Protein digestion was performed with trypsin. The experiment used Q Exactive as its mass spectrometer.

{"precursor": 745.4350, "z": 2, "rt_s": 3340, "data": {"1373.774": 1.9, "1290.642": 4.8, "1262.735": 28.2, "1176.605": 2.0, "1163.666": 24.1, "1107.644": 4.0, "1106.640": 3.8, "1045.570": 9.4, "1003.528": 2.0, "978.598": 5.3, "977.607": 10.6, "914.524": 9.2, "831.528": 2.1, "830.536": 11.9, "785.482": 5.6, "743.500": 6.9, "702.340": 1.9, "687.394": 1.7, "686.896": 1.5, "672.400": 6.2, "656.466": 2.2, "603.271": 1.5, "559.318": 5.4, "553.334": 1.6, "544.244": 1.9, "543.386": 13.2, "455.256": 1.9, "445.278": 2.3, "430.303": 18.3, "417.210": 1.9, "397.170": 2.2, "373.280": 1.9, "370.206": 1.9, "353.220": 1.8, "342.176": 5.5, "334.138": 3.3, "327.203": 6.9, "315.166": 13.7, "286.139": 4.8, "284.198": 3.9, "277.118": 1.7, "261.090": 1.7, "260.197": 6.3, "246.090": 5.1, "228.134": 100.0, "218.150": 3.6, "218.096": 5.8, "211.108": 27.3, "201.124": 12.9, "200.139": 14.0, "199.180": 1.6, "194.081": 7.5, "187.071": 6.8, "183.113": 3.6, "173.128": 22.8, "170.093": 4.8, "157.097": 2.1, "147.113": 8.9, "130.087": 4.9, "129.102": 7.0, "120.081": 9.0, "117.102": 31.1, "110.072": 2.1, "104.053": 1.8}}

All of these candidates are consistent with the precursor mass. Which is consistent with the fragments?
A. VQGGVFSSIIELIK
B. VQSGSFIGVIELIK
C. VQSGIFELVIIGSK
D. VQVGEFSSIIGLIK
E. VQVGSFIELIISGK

Result: D, VQVGEFSSIIGLIK.

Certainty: 99%
Assigned peaks: 120.081: imm. F, 129.102: y1-H2O+, 130.087: y1-NH3+, 147.113: y1+, 157.097: int. VG, 187.071: int. GE, 200.139: a2+, 211.108: b2-NH3+, 228.134: b2+, 260.197: y2+, 277.118: int. EF, 284.198: int. IIG, 286.139: int. VGE, 327.203: b3+, 334.138: int. GEF, 373.280: y3+, 430.303: y4+, 543.386: y5+, 656.466: y6+, 686.896: y13-H2O++, 687.394: y13-H2O++ M+1, 743.500: y7+, 830.536: y8+, 977.607: y9+, 1106.640: y10+, 1107.644: y10+ M+1, 1163.666: y11+, 1262.735: y12+, 1373.774: y13-NH3+
Probably co-isolated: TVNMMELINNIAK, 2+, precursor 745.89. Ions: 201.124: b2+, 218.150: y2+, 315.166: b3+, 445.278: y4+, 559.318: y5+, 672.400: y6+, 785.482: y7+, 914.524: y8+, 1045.570: y9+, 1176.605: y10+